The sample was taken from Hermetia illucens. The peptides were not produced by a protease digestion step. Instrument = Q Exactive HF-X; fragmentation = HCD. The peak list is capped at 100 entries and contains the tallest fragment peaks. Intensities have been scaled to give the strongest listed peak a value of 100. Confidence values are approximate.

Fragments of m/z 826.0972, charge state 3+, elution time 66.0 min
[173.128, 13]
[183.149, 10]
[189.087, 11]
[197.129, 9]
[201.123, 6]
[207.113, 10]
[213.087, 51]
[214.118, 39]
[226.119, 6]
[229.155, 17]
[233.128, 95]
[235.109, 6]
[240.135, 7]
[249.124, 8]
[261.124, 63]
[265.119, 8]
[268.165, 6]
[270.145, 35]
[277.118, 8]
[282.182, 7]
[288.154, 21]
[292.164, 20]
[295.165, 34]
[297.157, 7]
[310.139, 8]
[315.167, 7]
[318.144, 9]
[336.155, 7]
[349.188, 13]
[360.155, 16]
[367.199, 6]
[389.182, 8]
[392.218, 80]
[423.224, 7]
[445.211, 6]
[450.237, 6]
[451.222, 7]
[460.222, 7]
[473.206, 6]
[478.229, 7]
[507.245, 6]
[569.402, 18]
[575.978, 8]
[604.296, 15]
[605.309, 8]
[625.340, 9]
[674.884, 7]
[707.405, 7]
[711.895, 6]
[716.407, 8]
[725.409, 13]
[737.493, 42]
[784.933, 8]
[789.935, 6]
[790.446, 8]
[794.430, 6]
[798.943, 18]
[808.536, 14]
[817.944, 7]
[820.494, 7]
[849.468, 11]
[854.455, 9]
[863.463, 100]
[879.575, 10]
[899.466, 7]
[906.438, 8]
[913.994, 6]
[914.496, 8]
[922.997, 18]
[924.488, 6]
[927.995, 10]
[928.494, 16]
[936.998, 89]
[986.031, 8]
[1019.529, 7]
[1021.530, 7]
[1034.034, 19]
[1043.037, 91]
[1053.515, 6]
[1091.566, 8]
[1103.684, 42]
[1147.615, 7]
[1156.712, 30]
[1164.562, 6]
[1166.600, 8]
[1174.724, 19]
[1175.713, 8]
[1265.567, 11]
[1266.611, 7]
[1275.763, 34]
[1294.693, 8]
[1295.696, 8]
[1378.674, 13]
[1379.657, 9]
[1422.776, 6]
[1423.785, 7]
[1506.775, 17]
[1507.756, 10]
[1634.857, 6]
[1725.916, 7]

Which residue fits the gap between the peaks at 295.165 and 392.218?
For a gap of 97.053, the match is proline (P), with residue mass 97.053.

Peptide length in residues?
Number of residues: 21.

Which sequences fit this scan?
TSVYKKLTGRDVTFEFPDPYL
Confidence in the match: 99%

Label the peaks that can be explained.
189.087 -> b2+, 270.145 -> b3-H2O+, 288.154 -> b3+, 295.165 -> y2+, 310.139 -> PDP internal, 360.155 -> FPD internal, 392.218 -> y3+, 423.224 -> a4+, 451.222 -> b4+, 473.206 -> PDPY internal, 507.245 -> y4+, 604.296 -> y5+, 674.884 -> b12++, 707.405 -> b6+, 716.407 -> b13-H2O++, 725.409 -> b13++, 789.935 -> b14-H2O++, 798.943 -> b14++, 820.494 -> b7+, 854.455 -> b15-H2O++, 863.463 -> b15++, 927.995 -> b16-H2O++, 928.494 -> b16-NH3++, 936.998 -> b16++, 1034.034 -> b18-H2O++, 1043.037 -> b18++, 1091.566 -> b19++, 1725.916 -> b15+